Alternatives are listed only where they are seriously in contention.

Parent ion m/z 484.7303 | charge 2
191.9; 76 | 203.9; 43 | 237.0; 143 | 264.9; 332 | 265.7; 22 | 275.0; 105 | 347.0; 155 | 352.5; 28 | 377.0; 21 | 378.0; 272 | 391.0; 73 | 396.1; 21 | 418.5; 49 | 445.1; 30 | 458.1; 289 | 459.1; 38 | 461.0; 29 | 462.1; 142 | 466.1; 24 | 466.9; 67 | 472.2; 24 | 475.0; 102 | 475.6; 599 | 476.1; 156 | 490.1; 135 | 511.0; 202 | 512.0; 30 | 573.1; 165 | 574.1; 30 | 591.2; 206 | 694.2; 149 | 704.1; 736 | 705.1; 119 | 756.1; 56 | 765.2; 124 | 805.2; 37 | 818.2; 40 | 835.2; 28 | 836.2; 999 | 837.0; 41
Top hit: YTMDPSVR, 95%
Mods: none | Molecular formula: C41H65N11O14S | Calculated monoisotopic mass: 967.4433 Da | Precursor error: +2.8 ppm | Bond coverage: 4 of 7 | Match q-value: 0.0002 | Protein match: Apolipoprotein(a) (LPA, P08519) | Protein's organism: Homo sapiens | Termini: one end was not made by the enzyme | Order not fixed by the main ion series: P5-R8
Identified fragments: y6 704.1, prec-H2O++ 475.6, b2 264.9, y4 458.1, b3-H2O 378.0, b4 511.0, y5 573.1, a2 237.0, y6 iso1 705.1, y4 iso1 459.1, y7 805.2, y5 iso1 574.1, b4 iso1 512.0, y6++ 352.5, b3 396.1

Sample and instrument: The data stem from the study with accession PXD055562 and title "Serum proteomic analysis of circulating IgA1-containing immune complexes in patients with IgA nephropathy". Organism: Homo sapiens. Enzyme: trypsin. Acquisition was done on LTQ Orbitrap Velos. Low-resolution MS/MS; allow 0.5 m/z on fragment masses.